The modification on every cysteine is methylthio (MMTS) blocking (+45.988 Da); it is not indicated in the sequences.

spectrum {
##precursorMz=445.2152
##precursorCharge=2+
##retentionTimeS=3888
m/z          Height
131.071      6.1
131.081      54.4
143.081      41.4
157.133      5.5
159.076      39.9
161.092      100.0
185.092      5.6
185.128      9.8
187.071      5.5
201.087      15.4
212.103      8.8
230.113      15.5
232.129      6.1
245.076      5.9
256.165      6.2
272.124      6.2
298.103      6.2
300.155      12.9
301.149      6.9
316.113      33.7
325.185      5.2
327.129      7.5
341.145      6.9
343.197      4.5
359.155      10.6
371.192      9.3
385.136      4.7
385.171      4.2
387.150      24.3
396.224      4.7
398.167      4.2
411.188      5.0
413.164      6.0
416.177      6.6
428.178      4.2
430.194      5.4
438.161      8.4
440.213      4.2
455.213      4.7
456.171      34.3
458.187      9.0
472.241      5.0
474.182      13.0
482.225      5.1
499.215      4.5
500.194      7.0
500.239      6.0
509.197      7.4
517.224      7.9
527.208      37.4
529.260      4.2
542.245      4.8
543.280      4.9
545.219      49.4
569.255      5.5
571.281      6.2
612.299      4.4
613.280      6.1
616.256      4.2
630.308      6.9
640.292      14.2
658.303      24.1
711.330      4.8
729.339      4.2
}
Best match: SAAEDALAAA
Assignment confidence: 0.99
PTMs: none
Formula: C36H60N10O16
Error: -3.4 ppm
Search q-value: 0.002
Species: Marchantia polymorpha
Neutral mass: 888.416 Da
Termini: one end was not made by the enzyme
Order not fixed by the main ion series: S1-A2
Assigned peaks: 131.081 [a2], 143.081 [y2-H2O], 157.133 [int AL-CO], 159.076 [b2], 161.092 [y2], 185.128 [int AL], 187.071 [int DA], 201.087 [int AE], 212.103 [b3-H2O], 230.113 [b3], 232.129 [y3], 245.076 [int ED], 256.165 [int ALA], 272.124 [int AAE], 298.103 [int AED-H2O], 300.155 [int DAL], 316.113 [int AED], 341.145 [b4-H2O], 359.155 [b4], 371.192 [int DALA], 387.150 [int AAED], 456.171 [b5-H2O], 474.182 [b5], 517.224 [a6], 527.208 [b6-H2O], 545.219 [b6], 630.308 [a7], 640.292 [b7-H2O], 658.303 [b7], 711.330 [b8-H2O], 729.339 [b8]

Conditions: This one is from Marchantia polymorpha. The protease here was trypsin. MS/MS on Orbitrap Exploris 480, fragmentation by HCD.